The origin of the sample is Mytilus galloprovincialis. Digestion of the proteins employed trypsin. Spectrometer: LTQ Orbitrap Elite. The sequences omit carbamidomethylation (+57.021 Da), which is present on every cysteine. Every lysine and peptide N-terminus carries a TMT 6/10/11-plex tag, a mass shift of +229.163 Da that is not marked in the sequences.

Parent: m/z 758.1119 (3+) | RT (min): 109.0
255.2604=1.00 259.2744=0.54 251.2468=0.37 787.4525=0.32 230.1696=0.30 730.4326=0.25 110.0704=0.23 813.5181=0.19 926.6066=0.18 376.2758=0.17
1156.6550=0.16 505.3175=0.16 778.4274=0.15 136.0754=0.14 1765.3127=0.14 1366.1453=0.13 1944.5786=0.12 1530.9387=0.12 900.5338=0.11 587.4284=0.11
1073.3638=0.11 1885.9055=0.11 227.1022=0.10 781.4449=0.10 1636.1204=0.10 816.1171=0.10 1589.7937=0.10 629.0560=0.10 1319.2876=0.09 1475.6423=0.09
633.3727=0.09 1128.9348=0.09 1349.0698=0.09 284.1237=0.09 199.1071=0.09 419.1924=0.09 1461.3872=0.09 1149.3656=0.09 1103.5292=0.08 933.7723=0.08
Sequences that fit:
- KPELPEGYLGPQEK, secure
Mods: only the fixed ones
Formula: C96[13C]12H173N20[15N]3O29
Theoretical neutral mass: 2271.3083 Da
Precursor error: +2.4 ppm
Share of listed intensity explained: 31%
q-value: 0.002
Neutral mass: 2271.314 Da
Matched peaks:
136.0754 → imm(Y)
230.1696 → cleaved tag
284.1237 → internal PEG
376.2758 → y1
505.3175 → y2
587.4284 → b1
633.3727 → y3
730.4326 → y4
787.4525 → y5
813.5181 → b3
900.5338 → y6
926.6066 → b4